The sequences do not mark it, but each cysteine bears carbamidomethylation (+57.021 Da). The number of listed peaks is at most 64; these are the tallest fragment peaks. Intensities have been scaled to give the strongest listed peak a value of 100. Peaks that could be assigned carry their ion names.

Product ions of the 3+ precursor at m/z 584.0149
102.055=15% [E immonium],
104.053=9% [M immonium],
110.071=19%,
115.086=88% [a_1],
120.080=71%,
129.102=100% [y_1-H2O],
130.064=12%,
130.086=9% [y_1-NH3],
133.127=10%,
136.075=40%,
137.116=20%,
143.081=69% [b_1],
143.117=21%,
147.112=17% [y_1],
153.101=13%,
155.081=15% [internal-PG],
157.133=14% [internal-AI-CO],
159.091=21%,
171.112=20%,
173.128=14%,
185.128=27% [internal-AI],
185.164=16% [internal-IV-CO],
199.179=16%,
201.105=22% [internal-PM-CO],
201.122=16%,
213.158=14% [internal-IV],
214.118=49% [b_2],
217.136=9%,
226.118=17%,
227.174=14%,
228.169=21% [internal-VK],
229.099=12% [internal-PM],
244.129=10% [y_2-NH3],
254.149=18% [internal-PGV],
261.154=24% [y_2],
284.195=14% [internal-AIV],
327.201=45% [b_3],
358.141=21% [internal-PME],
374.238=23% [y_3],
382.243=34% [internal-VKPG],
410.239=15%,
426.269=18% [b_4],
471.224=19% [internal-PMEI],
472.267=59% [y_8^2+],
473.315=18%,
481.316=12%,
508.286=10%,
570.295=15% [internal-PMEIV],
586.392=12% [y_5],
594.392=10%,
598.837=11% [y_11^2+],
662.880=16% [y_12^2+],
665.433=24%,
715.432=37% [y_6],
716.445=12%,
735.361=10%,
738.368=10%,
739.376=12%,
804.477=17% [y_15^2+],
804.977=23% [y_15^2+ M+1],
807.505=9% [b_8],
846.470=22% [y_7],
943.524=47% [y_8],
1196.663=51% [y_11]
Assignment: [Carbamyl]-VAIVKPGVPMEIVLNK, 0.99
Share of listed intensity explained: 69% | Protein: Hypoxia up-regulated protein 1 (HYOU1, Q9Y4L1) | Location: 47-62 | Organism: Homo sapiens | Measured neutral mass: 1749.023 Da

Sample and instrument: The sample was prepared from Homo sapiens. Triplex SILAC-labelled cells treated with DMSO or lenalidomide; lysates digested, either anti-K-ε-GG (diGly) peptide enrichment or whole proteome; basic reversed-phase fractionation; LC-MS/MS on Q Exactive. The sample: extract: whole proteome; method: triplex SILAC (light/medium/heavy), basic reversed-phase fractionation, Q Exactive; silac mix: light lenalidomide 1 uM, medium lenalidomide 10 uM, heavy DMSO; fraction: 20. Proteolytic enzyme: trypsin. The data were collected using HCD fragmentation.